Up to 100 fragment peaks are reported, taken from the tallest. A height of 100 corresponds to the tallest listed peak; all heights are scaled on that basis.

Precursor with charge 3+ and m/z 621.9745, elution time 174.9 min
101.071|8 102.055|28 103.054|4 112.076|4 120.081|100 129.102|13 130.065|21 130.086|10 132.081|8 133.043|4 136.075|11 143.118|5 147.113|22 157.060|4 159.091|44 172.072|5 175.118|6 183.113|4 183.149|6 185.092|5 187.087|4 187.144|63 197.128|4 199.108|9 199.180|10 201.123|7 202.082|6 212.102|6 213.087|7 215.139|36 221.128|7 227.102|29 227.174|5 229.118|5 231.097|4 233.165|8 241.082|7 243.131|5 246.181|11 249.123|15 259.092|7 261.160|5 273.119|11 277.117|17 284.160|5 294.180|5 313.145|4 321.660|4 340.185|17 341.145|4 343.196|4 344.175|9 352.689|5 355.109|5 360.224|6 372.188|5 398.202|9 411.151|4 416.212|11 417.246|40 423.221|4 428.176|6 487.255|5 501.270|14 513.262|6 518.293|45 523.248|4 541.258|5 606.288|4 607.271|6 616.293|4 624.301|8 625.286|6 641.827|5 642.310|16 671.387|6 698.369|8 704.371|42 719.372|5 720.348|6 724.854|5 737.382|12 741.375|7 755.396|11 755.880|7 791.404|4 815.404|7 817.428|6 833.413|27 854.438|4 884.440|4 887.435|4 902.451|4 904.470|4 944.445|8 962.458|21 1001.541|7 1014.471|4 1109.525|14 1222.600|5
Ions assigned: 147.113 y1 +K; 246.181 y2 +V; 360.224 y3 +N; 417.246 y4 +G; 518.293 y5 +T; 704.371 y6 +W; 352.689 y6 2+; 833.413 y7 +E; 962.458 y8 +E; 1109.525 y9 +F; 1222.600 y10 +L; 724.854 y12 2+ +PE; 215.139 b2 +TL; 416.212 b4 +SN; 513.262 b5 +P; 642.310 b6 +E; 755.396 b7 +L; 902.451 b8 +F; 129.102 y1-H2O; 130.086 y1-NH3; 343.196 y3-NH3; 501.270 y5-NH3; 344.175 y6-NH3 2+; 815.404 y7-H2O; 944.445 y8-H2O; 197.128 b2-H2O; 284.160 b3-H2O; 398.202 b4-H2O; 624.301 b6-H2O; 625.286 b6-NH3; 737.382 b7-H2O; 1014.471 b9-NH3; 187.144 a2; 616.293 precursor-NH3 3+; 172.072 GN internal; 183.113 LS-H2O internal; 199.108 PE-CO internal; 201.123 LS internal; 202.082 SN internal; 212.102 NP internal; 227.102 PE internal; 231.097 EE-CO internal; 233.165 LF-CO internal; 241.082 EE-H2O internal; 243.131 EL internal; 249.123 FE-CO internal; 259.092 EE internal; 261.160 LF internal; 273.119 TGN internal; 277.117 FE internal; 340.185 PEL internal; 341.145 NPE internal; 372.188 TGNV internal; 428.176 SNPE internal; 487.255 PELF internal; 102.055 immonium E; 120.081 immonium F; 159.091 immonium W
Proposed peptide: TLSNPELFEEWTGNVK (0.99)
PTMs: none
Share of listed intensity explained: 78%
Bond coverage: 13 of 15
Precursor neutral mass: 1862.902 Da
Order not fixed by the main ion series: T1-L2, S3-N4

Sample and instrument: Derived from Homo sapiens. The sample: material: colorectal tissue, microdissected cells (FFPE); clinical group: normal mucosa. Fragmentation used: HCD.